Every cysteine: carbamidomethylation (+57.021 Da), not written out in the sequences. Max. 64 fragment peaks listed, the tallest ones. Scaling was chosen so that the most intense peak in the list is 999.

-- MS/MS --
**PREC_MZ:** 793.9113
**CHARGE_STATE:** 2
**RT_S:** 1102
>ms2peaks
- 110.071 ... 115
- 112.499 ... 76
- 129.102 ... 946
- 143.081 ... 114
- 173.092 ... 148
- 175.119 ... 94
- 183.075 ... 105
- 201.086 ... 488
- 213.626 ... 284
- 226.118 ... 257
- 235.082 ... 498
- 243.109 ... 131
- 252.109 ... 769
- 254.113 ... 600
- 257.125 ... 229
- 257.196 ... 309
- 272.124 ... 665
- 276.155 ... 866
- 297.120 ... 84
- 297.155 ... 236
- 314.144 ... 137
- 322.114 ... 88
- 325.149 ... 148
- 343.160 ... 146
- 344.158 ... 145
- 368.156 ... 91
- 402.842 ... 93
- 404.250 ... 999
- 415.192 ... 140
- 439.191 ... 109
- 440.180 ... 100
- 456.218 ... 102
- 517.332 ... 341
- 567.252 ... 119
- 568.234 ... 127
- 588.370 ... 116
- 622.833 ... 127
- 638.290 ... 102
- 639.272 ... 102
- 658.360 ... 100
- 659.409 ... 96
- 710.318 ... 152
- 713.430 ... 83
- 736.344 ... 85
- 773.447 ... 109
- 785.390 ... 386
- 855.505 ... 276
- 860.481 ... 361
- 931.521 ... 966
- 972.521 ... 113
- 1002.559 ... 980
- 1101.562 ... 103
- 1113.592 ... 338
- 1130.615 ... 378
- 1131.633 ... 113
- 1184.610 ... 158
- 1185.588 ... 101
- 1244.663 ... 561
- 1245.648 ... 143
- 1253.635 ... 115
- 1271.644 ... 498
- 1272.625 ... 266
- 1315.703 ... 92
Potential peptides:
  EAAANQAASNAAIKKE: confident, 99%
Modifications: none
Intensity explained: 65%
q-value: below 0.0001
Protein match: PABC domain-containing protein (DPMN_187705, A0A9D4DR43)
Location: 121-136
Residues the ladder does not order: E1-A2, K15-E16
Interpreted peaks: 143.081 = AA internal; 173.092 = a2; 183.075 = b2-H2O; 201.086 = b2; 243.109 = NQ internal; 254.113 = b3-H2O; 257.125 = AAN internal; 257.196 = KK internal; 272.124 = b3; 276.155 = y2; 314.144 = ANQ internal; 325.149 = b4-H2O; 343.160 = b4; 344.158 = AASN internal; 404.250 = y3; 439.191 = b5-H2O; 440.180 = b5-NH3; 517.332 = y4; 567.252 = b6-H2O; 568.234 = b6-NH3; 588.370 = y5; 622.833 = y12 2+; 638.290 = b7-H2O; 639.272 = b7-NH3; 658.360 = y13 2+; 659.409 = y6; 710.318 = b8-NH3; 773.447 = y7; 785.390 = precursor-NH3 2+; 860.481 = y8; 931.521 = y9; 1002.559 = y10; 1113.592 = y11-NH3; 1130.615 = y11; 1244.663 = y12; 1315.703 = y13

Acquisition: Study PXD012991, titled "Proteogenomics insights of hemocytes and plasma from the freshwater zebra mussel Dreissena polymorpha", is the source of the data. The sample comes from Dreissena polymorpha. enzyme=trypsin. MS instrument: Q Exactive.